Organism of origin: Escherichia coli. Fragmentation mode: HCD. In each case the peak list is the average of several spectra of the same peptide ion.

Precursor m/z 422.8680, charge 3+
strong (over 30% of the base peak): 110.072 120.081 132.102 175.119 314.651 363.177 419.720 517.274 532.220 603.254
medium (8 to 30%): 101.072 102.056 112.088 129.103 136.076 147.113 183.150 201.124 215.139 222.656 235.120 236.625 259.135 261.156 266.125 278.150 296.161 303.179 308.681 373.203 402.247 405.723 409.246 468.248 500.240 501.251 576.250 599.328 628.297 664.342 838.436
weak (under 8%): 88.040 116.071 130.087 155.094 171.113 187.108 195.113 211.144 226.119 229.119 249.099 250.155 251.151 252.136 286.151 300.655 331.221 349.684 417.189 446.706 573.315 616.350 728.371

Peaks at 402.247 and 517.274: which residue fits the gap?
Peak-to-peak difference 115.027; matches aspartate (D), residue mass 115.027.

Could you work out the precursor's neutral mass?
Take the m/z, subtract 1.00728, multiply what remains by 3, and you get 1265.582 Da.

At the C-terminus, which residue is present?
Arginine (R)

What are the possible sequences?
  RMEDAFDVQR	0.99

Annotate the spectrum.
| m/z | ion |
|---|---|
| 88.04 | imm D |
| 101.07 | imm Q |
| 102.06 | imm E |
| 112.09 | imm R-17 |
| 120.08 | imm F |
| 175.12 | y(1) |
| 286.15 | y(2)-17 |
| 303.18 | y(2) |
| 402.25 | y(3) |
| 417.19 | b(3) |
| 517.27 | y(4) |
| 532.22 | b(4) |
| 603.25 | b(5) |
| 664.34 | y(5) |

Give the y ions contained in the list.
y1, y2, y3, y4 and y5.

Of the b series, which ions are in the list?
b3, b4 and b5.

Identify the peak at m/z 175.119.
The annotation at m/z 175.119 is y(1), which stands for the last residue (R), charge 1+.